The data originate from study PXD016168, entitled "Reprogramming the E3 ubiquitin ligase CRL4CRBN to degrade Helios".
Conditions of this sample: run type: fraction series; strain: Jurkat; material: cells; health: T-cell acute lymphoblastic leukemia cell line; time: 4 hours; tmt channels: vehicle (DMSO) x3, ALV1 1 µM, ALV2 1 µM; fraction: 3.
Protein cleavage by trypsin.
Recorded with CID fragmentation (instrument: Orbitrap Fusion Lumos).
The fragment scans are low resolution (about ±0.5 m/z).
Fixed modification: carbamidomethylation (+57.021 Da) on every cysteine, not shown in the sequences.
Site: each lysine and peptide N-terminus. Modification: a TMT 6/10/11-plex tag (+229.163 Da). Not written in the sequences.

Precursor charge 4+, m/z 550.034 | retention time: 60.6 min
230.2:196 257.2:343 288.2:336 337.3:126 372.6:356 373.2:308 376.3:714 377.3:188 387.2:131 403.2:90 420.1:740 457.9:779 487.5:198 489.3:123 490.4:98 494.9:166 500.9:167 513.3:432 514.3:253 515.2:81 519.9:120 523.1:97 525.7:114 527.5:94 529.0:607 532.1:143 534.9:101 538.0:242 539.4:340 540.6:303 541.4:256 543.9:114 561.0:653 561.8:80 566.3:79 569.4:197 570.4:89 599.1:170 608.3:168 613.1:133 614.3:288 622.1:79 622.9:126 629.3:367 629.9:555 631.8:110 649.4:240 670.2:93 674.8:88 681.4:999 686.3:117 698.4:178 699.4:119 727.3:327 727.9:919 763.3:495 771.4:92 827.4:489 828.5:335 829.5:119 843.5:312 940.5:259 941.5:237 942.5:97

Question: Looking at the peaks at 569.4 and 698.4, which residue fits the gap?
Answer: The gap equals 129.0 and corresponds to glutamate (E), which has a residue mass of 129.0.

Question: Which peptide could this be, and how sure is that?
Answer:
1) PLEEEIHFNDACHK, 99%

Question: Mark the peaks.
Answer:
376.3	y1
513.3	y2
257.2	y2++
337.3	y3++
561.0	y7++
629.3	y8++
420.1	y8+++
686.3	y9++
457.9	y9+++
543.9	y11+++
569.4	b3
698.4	b4
827.4	b5
940.5	b6
539.4	b7++
613.1	b8++
670.2	b9++
727.3	b10++
763.3	b11++
377.3	y1 iso1
570.4	b3 iso1
828.5	b5 iso1